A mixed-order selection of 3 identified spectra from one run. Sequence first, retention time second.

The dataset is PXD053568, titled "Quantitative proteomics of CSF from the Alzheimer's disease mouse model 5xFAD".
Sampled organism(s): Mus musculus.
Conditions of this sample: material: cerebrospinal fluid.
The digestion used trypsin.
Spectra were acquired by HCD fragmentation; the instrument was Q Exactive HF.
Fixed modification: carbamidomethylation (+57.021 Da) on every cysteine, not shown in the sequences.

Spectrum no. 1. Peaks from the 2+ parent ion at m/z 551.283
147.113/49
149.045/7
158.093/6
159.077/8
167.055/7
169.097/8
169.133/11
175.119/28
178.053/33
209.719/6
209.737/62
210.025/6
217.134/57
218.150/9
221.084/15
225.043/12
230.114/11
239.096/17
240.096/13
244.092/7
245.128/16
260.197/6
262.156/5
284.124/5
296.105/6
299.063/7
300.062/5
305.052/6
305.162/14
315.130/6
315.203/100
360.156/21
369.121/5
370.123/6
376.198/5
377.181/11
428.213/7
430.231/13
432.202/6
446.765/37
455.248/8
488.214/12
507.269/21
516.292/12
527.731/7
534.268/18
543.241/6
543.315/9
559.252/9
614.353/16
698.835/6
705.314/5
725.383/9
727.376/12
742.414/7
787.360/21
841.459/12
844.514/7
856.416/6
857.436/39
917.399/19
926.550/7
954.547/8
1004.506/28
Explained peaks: 147.113 [y1], 169.097 [int(PA)], 217.134 [a2], 218.150 [y2], 244.092 [int(DQ)], 245.128 [b2], 284.124 [int(DPA)], 315.130 [int(DQA)], 315.203 [y3], 360.156 [b3], 428.213 [int(DQAL)], 430.231 [y4], 488.214 [b4], 543.315 [y5], 559.252 [b5], 614.353 [y6], 725.383 [y7-NH3], 742.414 [y7], 787.360 [b7], 857.436 [y8], 1004.506 [y9]
Best candidate: PFDQALDPAK (prob. 0.99)
Retention time: 50.8 min

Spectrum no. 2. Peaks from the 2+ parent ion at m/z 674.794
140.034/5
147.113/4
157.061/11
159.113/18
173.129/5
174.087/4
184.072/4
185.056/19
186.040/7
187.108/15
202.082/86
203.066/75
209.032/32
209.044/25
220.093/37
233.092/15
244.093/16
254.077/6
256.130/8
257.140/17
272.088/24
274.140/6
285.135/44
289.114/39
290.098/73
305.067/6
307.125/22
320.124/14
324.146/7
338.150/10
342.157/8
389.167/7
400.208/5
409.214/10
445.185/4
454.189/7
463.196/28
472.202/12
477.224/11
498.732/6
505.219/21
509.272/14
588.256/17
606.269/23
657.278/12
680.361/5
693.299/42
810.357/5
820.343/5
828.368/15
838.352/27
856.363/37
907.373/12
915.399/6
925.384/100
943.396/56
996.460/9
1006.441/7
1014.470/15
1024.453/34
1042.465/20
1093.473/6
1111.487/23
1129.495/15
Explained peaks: 159.113 [int(SV-CO)], 187.108 [int(SV)], 202.082 [y2-H2O], 203.066 [y2-NH3], 220.093 [y2], 256.130 [int(SVS-H2O)], 257.140 [a2], 274.140 [int(SVS)], 285.135 [b2], 289.114 [y3-H2O], 290.098 [y3-NH3], 307.125 [y3], 324.146 [b3-H2O], 338.150 [b6-H2O++], 342.157 [b3], 389.167 [y4-NH3], 463.196 [b8-H2O++], 472.202 [b8++], 477.224 [a4], 505.219 [b4], 588.256 [b5-H2O], 606.269 [b5], 693.299 [b6], 828.368 [a7], 838.352 [b7-H2O], 856.363 [b7], 915.399 [a8], 925.384 [b8-H2O], 943.396 [b8], 1014.470 [a9], 1024.453 [b9-H2O], 1042.465 [b9], 1111.487 [b10-H2O], 1129.495 [b10]
Best candidate: HFGYTSYSVSNS (prob. 0.99)
Retention time: 49.8 min

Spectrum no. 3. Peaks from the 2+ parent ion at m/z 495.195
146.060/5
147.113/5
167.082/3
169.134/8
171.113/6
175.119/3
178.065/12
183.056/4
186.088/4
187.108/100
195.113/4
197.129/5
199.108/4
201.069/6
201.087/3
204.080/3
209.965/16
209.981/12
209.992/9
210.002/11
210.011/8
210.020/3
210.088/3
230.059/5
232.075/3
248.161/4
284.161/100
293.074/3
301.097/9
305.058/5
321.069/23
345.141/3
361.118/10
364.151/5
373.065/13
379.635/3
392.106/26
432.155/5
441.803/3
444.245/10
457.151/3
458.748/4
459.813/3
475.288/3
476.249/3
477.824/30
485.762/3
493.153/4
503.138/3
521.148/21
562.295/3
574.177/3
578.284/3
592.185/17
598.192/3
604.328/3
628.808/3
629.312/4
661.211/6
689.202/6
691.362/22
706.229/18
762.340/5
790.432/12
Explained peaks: 186.088 [int(AN)], 187.108 [y2], 195.113 [int(PP)], 201.087 [int(AE)], 204.080 [int(CA-CO)], 232.075 [int(CA)], 284.161 [y3], 293.074 [a2], 321.069 [b2], 361.118 [int(CAE)], 392.106 [b3], 432.155 [int(CAEA)], 493.153 [a4], 503.138 [b4-H2O], 521.148 [b4], 574.177 [b5-H2O], 592.185 [b5], 689.202 [b6-NH3], 706.229 [b6]
Best candidate: CCAEANPPA (prob. 0.99)
Retention time: 21.8 min